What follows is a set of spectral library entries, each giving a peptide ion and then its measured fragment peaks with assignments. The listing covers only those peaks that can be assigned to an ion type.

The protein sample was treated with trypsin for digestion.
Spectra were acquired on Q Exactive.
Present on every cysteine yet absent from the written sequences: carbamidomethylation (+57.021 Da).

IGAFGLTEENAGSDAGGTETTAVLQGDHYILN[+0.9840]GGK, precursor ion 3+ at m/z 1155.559
110.071 : 7% [immonium H]
120.082 : 41% [immonium F]
129.103 : 22% [y1-18]
130.086 : 7% [y1-17]
147.113 : 7% [y1]
171.114 : 46% [b2]
185.092 : 5% [TT-18 internal]
203.103 : 8% [TT internal]
204.135 : 15% [y2]
205.098 : 10% [FG internal]
213.087 : 12% [TE-18 internal]
231.097 : 13% [TE internal]
242.151 : 36% [b3]
261.156 : 70% [y3]
276.136 : 13% [GAF internal]
299.172 : 9% [LQG internal]
310.115 : 6% [GDH internal]
333.155 : 19% [GAFG internal]
358.172 : 6% [y4-18]
359.156 : 5% [y4-17]
376.183 : 100% [y4]
418.246 : 40% [a5]
446.240 : 20% [b5]
473.178 : 8% [GDHY internal]
489.268 : 46% [y5]
602.350 : 16% [y6]
642.354 : 6% [b7-18]
765.410 : 17% [y7]
902.470 : 26% [y8]
1056.500 : 7% [y10-18]
1074.519 : 26% [y10]
1181.562 : 6% [y24^2]
1185.555 : 16% [y11-17]
1202.571 : 12% [y11]
1315.652 : 36% [y12]
1414.735 : 15% [y13]
1586.820 : 5% [y15]
1587.811 : 9% [y15 M+1]
1687.870 : 6% [y16]
Match confidence: almost certain, 99%

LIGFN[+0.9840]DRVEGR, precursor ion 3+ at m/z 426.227
112.087 : 5% [immonium R-17]
120.081 : 31% [immonium F]
158.093 : 4% [y1-17]
175.119 : 8% [y1]
177.102 : 19% [GF-28 internal]
199.181 : 33% [a2]
205.098 : 2% [GF internal]
215.114 : 2% [y2-17]
227.176 : 2% [b2]
232.140 : 20% [y2]
272.135 : 1% [DR internal]
357.681 : 2% [y6-17^2]
361.183 : 5% [y3]
385.218 : 1% [RVE internal]
414.700 : 1% [y7-18^2]
460.251 : 9% [y4]
500.247 : 4% [DRVE internal]
599.327 : 8% [y5-17]
616.353 : 30% [y5]
714.347 : 4% [y6-17]
731.379 : 100% [y6]
829.379 : 18% [y7-17]
846.407 : 28% [y7]
1050.496 : 30% [y9]
1163.573 : 9% [y10]
Match confidence: almost certain, 99%